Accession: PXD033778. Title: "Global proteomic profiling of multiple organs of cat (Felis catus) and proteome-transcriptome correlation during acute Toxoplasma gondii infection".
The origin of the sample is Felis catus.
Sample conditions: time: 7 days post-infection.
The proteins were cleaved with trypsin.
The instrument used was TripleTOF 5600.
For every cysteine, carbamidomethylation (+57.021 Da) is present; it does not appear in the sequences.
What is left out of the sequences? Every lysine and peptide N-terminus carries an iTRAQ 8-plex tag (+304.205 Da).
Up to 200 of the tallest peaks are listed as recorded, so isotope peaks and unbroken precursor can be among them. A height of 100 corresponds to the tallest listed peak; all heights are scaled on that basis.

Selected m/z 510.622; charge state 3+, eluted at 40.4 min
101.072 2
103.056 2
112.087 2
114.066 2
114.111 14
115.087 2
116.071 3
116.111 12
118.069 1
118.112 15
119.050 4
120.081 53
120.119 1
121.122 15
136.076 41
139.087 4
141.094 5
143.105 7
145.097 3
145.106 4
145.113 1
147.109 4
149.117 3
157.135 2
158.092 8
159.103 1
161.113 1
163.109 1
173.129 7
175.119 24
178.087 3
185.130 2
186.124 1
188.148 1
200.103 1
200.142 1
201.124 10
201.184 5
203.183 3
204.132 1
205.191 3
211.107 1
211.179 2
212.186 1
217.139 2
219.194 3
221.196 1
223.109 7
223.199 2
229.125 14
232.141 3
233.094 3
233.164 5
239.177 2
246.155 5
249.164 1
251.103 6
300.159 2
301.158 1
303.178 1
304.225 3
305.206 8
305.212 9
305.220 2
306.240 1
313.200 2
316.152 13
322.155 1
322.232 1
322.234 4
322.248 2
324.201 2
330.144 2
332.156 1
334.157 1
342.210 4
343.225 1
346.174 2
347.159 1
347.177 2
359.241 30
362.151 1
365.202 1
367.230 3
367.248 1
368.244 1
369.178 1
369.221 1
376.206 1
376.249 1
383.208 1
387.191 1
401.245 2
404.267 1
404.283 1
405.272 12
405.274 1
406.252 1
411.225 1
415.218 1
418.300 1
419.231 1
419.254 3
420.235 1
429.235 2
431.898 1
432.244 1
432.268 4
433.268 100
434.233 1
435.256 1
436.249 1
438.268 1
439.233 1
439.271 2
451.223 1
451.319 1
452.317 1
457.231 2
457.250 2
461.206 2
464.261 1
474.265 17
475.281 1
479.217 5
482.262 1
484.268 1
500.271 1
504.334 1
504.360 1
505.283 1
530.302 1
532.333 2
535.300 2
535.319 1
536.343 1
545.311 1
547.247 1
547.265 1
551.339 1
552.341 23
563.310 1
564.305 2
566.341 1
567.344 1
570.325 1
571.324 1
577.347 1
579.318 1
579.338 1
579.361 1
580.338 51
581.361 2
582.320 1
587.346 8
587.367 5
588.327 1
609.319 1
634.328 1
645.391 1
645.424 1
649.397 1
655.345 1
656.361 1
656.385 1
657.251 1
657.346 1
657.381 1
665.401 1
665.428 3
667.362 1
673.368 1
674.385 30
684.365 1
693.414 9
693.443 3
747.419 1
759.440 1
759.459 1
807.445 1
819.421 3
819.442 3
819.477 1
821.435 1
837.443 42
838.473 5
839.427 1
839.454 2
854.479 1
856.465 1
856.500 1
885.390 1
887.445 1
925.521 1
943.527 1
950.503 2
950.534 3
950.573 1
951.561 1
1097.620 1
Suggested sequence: QFIYSLDLAR (near certain)
Explained intensity: 65% | Bonds covered: 9 of 9 | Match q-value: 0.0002 | Protein match: GDP-L-fucose synthase (GFUS, A0ABI7VUK0) | Residues: 222-231 | Species: Felis catus | Order taken from the database: none
Marked peaks: Imm-Q 101.072 | Imm-R-NH3 112.087 | tag reporter 114.111 | tag reporter 116.111 | tag reporter 118.112 | tag reporter 120.119 | tag reporter 121.122 | Imm-Y 136.076 | y1-NH3 158.092 | internal SL-CO 173.129 | y1 175.119 | internal SL 201.124 | internal YS-CO 223.109 | y2-NH3 229.125 | y2 246.155 | internal YS 251.103 | intact tag 305.212 | internal SLD 316.152 | y3-NH3 342.210 | y3 359.241 | a1 405.272 | y7²⁺ 419.231 | internal SLDL 429.235 | b1 433.268 | y4-NH3 457.250 | y4 474.265 | a2 552.341 | b2-NH3 563.310 | y5-NH3 570.325 | b2 580.338 | y5 587.346 | y6-H2O 656.361 | y6-NH3 657.346 | a3 665.428 | y6 674.385 | b3 693.414 | y7-H2O 819.442 | y7 837.443 | b4-H2O 838.473 | b4-NH3 839.454 | b4 856.500 | b5-H2O 925.521 | b5 943.527 | y8 950.534